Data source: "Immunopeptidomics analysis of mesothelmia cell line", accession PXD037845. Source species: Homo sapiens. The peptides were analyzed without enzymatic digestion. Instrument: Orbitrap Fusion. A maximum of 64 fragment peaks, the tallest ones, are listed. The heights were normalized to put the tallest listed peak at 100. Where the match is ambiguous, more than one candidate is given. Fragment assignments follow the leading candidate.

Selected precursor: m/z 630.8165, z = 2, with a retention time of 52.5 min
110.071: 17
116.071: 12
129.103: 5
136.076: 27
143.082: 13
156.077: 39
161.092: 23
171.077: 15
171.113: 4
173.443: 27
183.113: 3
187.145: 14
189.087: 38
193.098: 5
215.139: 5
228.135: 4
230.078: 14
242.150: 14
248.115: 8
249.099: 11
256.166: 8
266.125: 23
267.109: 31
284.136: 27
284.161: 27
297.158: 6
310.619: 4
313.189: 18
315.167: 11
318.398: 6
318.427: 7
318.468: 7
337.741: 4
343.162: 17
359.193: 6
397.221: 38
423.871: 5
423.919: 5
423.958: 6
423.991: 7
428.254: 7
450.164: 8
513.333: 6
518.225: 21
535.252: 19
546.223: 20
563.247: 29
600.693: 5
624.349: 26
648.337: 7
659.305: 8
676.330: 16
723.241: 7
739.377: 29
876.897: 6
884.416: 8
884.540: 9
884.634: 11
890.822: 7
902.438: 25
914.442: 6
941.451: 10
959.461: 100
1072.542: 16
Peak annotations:
  110.071 imm. H
  136.076 imm. Y
  156.077 y1
  161.092 a2
  171.077 b2-H2O
  171.113 IG internal
  187.145 TI-CO internal
  189.087 b2
  215.139 TI internal
  228.135 NI internal
  230.078 DN internal
  242.150 IQ internal
  266.125 y2-H2O
  267.109 y2-NH3
  284.136 y2
  284.161 b3-H2O
  343.162 DNI internal
  359.193 b4
  397.221 y3
  450.164 GYDN internal
  624.349 y5
  739.377 y6
  902.438 y7
  941.451 y8-H2O
  959.461 y8
  1072.542 y9
Top candidate: STIGYDNIIQH
Conf.: 99%
Modifications: none
Chemical formula: C55H85N15O19
Calculated mass: 1259.6146 Da
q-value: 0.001
Source protein: Proline-serine-threonine phosphatase-interacting protein 2 (PSTPIP2, Q9H939)
Observed mass: 1259.618 Da
Order not shown by the fragments: S1-T2, N7-I8